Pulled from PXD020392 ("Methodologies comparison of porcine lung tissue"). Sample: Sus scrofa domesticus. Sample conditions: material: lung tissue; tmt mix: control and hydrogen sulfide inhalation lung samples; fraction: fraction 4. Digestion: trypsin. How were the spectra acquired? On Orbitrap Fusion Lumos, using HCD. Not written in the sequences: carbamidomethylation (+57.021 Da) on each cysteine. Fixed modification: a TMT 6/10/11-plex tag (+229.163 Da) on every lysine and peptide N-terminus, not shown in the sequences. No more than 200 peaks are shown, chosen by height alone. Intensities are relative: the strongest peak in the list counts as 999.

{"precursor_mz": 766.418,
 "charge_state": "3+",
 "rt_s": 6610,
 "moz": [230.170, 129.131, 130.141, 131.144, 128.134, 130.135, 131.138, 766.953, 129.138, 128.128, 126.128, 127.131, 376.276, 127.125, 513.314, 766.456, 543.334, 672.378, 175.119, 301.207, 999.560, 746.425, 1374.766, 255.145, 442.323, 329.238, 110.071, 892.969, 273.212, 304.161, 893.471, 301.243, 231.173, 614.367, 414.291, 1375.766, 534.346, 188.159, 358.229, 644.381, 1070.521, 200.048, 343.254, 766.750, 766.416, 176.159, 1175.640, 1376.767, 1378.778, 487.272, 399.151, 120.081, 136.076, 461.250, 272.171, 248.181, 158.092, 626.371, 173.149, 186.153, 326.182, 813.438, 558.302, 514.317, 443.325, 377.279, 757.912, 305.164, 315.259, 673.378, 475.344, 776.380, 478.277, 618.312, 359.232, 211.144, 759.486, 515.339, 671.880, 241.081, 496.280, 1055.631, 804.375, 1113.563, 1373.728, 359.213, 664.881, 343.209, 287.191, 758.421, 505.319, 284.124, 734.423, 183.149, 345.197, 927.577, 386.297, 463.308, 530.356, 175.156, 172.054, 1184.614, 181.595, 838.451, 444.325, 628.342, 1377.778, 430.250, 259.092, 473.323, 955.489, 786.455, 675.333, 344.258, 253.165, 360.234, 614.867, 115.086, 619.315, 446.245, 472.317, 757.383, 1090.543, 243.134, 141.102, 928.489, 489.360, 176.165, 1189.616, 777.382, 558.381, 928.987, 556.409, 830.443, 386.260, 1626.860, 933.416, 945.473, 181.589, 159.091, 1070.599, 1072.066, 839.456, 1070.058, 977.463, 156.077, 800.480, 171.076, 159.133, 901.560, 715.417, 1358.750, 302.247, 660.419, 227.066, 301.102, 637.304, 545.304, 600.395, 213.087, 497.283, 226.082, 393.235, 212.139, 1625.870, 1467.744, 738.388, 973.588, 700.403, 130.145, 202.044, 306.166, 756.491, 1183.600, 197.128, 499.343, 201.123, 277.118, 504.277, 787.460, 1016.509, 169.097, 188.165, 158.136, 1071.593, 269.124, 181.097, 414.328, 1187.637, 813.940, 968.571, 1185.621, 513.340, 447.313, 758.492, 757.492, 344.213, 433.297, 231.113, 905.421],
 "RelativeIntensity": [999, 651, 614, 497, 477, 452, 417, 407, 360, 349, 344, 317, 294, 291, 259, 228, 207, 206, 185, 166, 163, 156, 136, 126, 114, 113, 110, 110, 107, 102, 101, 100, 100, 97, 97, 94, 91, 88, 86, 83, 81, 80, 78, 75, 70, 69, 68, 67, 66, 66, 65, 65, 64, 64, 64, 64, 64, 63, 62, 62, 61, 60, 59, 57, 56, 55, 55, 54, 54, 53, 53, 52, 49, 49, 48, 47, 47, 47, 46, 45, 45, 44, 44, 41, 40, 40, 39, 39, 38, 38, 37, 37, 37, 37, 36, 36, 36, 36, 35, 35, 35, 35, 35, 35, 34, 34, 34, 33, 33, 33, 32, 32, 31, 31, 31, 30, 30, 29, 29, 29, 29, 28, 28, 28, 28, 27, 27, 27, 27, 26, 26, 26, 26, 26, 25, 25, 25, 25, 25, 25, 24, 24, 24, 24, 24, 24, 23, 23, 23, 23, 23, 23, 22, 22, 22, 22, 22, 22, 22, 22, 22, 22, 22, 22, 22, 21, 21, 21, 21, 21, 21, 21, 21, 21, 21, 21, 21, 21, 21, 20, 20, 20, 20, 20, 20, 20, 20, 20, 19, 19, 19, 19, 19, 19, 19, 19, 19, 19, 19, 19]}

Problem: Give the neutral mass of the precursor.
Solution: It is 2296.232 Da, since (m/z − 1.00728) × 3 gives that value.

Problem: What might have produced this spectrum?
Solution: ALEEPAN(+0.98)DIKEDAVAPR - fairly confident, 95%

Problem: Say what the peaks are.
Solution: 126.128 (tag reporter), 127.125 (tag reporter), 127.131 (tag reporter), 128.128 (tag reporter), 128.134 (tag reporter), 129.131 (tag reporter), 129.138 (tag reporter), 130.135 (tag reporter), 130.141 (tag reporter), 130.145 (tag reporter), 131.138 (tag reporter), 131.144 (tag reporter), 158.092 (y1-17), 175.119 (y1), 230.170 (cleaved tag), 231.173 (cleaved tag M+1), 255.145 (y2-17), 272.171 (y2), 273.212 (a1), 284.124 (int(PAN(+0.98))), 301.207 (b1), 326.182 (y3-17), 343.209 (y3), 344.213 (y3 M+1), 386.297 (a2), 399.151 (int(PAN(+0.98)D)), 414.291 (b2), 513.314 (y5), 514.317 (y5 M+1), 515.339 (a3), 543.334 (b3), 600.395 (int(IKE)), 614.367 (y9^2), 614.867 (y9^2 M+1), 628.342 (y6), 644.381 (a4), 671.880 (y10^2), 672.378 (b4), 673.378 (b4 M+1), 715.417 (int(DIKE)), 757.383 (y7), 766.416 (prec^3), 766.750 (prec^3 M+1), 813.438 (y13^2), 813.940 (y13^2 M+1), 892.969 (b12^2), 893.471 (b12^2 M+1), 928.489 (b13^2), 928.987 (b13^2 M+1), 955.489 (b7), 1070.521 (b8), 1183.600 (b9), 1625.870 (y13), 1626.860 (y13 M+1)

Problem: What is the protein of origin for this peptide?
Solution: Endothelial cell-selective adhesion molecule (A0A480DQ17), residues 370 to 386; the same sequence is also encoded elsewhere (other genes: 2).

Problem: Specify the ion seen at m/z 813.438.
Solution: m/z 813.438 corresponds to y13^2, i.e. the last 13 residues (PANDIKEDAVAPR), charge 2+.

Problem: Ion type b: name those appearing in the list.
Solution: b1, b2, b3, b4, b7, b8, b9, b12 and b13.

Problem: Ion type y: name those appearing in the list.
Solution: y1, y2, y3, y5, y6, y7, y9, y10 and y13.